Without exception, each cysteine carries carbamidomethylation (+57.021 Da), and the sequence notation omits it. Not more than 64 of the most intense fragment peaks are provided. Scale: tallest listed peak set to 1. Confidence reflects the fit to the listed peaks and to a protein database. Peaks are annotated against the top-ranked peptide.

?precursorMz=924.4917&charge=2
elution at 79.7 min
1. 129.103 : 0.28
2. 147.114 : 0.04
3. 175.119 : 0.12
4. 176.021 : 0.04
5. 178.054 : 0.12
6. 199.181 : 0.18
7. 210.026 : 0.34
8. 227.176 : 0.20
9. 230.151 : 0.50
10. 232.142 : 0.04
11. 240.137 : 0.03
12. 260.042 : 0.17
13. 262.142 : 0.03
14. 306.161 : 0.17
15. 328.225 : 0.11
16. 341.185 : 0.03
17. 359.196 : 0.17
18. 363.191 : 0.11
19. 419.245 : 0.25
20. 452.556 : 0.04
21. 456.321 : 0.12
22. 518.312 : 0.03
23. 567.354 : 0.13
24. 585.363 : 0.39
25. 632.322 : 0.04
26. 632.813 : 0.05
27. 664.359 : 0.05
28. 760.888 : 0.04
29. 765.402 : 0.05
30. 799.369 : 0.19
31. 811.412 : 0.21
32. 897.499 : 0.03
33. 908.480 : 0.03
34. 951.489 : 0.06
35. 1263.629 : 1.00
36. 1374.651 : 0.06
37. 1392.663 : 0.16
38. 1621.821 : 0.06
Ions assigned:
- 129.103: y1-H2O
- 147.114: y1
- 199.181: a2
- 227.176: b2
- 230.151: internal TK
- 262.142: y2
- 328.225: b3
- 341.185: internal TKE-H2O
- 359.196: internal TKE
- 363.191: y3
- 456.321: b4
- 567.354: b5-H2O
- 585.363: b5
- 632.322: y12++
- 664.359: y6
- 760.888: y14++
- 765.402: y7
- 811.412: y15++
- 897.499: b9
- 951.489: y8
- 1263.629: y12
- 1374.651: y13-H2O
- 1392.663: y13
- 1621.821: y15
Match: IITKEPSGAWTSTITDK
Estimated confidence: very strong
Calculated monoisotopic mass: 1846.9676 Da; Precursor error: +0.7 ppm; Bonds covered: 10 of 16; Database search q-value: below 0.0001; Measured neutral mass: 1846.969 Da; Order not fixed by the main ion series: P6-A9, S12-I14

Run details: Digestion was done with trypsin. Spectra were acquired on Q Exactive.